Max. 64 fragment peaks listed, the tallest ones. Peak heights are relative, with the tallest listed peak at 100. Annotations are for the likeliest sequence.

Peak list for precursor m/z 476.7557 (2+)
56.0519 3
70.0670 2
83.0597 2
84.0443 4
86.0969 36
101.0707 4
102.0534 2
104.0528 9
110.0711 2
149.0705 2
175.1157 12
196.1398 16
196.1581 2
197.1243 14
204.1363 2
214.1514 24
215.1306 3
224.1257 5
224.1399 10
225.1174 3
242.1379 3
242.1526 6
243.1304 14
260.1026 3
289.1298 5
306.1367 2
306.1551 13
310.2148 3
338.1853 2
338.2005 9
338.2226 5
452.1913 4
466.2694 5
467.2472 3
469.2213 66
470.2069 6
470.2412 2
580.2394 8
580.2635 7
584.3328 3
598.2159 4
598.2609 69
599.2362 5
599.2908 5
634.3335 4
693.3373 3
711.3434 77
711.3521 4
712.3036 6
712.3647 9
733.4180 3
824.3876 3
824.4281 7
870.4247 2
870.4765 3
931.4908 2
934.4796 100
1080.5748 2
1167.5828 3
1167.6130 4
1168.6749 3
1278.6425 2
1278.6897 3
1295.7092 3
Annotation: 84.04: imm E-18 | 86.10: imm L/I | 101.07: a1 | 102.05: imm E | 104.05: imm M | 175.12: y1 | 214.15: a2 | 224.14: b2-18 | 225.12: b2-17 | 242.15: b2 | 243.13: internal-LE | 289.13: y2-17 | 306.16: y2 | 338.20: b3-17 | 452.19: y3-17 | 466.27: b4-18 | 467.25: b4-17 | 469.22: y3 | 580.26: y4-18 | 598.26: y4 | 693.34: y5-18 | 711.35: y5 | 824.43: y6
Candidate: QLLEYMR 99%
Modified residues: none
Chemical formula: C42H69N11O12S
Share of listed intensity explained: 49%
Bonds covered: 6 of 6
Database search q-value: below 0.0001
Measured neutral mass: 951.497 Da
Order not shown by the fragments: none

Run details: The sample: organism: Lactobacillus reuteri; strain: ATCC 23272; material: cell pellet; time: 60 h growth; medium: MRS broth, anaerobic. Proteolysis was carried out with trypsin. Instrument | TripleTOF 5600.